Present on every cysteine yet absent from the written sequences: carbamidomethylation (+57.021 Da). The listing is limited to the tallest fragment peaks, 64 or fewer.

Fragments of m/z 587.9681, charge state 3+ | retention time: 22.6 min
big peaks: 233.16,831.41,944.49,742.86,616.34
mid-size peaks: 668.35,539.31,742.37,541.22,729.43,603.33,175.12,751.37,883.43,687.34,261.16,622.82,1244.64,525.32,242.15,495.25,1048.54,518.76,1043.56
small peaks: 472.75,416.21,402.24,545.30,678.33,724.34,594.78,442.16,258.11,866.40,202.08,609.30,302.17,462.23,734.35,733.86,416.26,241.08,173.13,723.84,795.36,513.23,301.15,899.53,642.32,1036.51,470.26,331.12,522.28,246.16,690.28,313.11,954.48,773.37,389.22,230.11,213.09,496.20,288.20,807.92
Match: FLQESNVLYQ[Deamidated]HNLR
ID confidence: very high
PTMs: deamidation on Q10; Theoretical neutral mass: 1760.8846 Da; Matched intensity: 61%; Cleavages seen: 12 of 13; Observed mass: 1760.882 Da; Order taken from the database: S5-N6
Interpreted peaks: y1+ 175.12 | internal-SN 202.08 | internal-QE-CO 230.11 | a2+ 233.16 | internal-LQ 242.15 | internal-QE 258.11 | b2+ 261.16 | y2+ 288.20 | internal-SNV 301.15 | internal-ESN-H2O 313.11 | internal-ESN 331.12 | b3+ 389.22 | y3+ 402.24 | y6++ 416.21 | y7++ 472.75 | y8++ 522.28 | y4+ 539.31 | y10++ 622.82 | y5+ 668.35 | y11-H2O++ 678.33 | y11++ 687.34 | y12-H2O++ 742.37 | y12-NH3++ 742.86 | y12++ 751.37 | y13++ 807.92 | y6+ 831.41 | y7+ 944.49 | y8+ 1043.56 | y10+ 1244.64

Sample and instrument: The sample was sourced from Homo sapiens. The sample: run type: fraction series; strain: Jurkat; material: cell lysate; extract: ubiquitinated peptides (COFRADIC enrichment); method: Q Exactive. Proteins were subjected to digestion with trypsin. Ions fragmented via HCD.